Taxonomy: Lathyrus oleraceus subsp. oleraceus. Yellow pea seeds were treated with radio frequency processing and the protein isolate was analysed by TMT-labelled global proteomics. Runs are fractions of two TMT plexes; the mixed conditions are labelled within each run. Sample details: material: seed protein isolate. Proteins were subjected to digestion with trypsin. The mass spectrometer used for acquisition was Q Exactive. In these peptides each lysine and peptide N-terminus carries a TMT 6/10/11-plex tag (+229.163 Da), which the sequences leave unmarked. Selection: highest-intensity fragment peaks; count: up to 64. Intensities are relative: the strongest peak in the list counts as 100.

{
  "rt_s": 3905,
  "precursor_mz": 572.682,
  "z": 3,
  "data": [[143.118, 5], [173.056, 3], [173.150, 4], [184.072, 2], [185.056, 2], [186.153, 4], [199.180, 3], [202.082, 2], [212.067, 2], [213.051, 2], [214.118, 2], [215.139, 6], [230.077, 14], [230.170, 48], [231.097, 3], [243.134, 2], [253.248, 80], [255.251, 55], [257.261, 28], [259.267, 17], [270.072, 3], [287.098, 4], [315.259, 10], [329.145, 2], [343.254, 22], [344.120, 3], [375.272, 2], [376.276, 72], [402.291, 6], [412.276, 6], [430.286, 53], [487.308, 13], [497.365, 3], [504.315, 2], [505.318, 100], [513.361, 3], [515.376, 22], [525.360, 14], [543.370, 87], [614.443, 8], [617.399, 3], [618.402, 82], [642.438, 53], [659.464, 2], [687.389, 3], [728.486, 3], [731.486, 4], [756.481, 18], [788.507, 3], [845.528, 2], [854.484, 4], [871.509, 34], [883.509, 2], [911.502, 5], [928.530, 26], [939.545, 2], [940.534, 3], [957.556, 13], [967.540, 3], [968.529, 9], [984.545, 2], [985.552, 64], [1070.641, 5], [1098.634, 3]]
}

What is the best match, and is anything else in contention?
1) LSLVNDGGIIEK, probability 99%

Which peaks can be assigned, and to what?
173.056 int. DG, 202.082 int. ND-CO, 214.118 int. VN, 215.139 int. IE-CO, 230.077 int. ND, 230.170 intact tag, 243.134 int. IE, 287.098 int. NDG, 315.259 a1, 329.145 int. VND, 343.254 b1, 344.120 int. NDGG, 376.276 y1, 402.291 a2, 412.276 b2-H2O, 430.286 b2, 487.308 y2-H2O, 505.318 y2, 515.376 a3, 525.360 b3-H2O, 543.370 b3, 614.443 a4, 618.402 y3, 642.438 b4, 687.389 y11++, 728.486 a5, 731.486 y4, 756.481 b5, 788.507 y5, 845.528 y6, 854.484 b6-NH3, 871.509 b6, 911.502 b7-NH3, 928.530 b7, 957.556 a8, 967.540 b8-H2O, 968.529 b8-NH3, 985.552 b8, 1070.641 a9, 1098.634 b9

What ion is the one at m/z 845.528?
The annotation at m/z 845.528 is y6, which stands for the last 6 residues (GGIIEK), charge 1+.

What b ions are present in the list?
b1, b2, b3, b4, b5, b6, b7, b8 and b9.

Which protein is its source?
Seed linoleate 9S-lipoxygenase-3 (LOX1.3, P09918, Pisum sativum), residues 567 to 578 (not unique: other genes encoding it, 1).

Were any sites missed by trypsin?
Count: 0.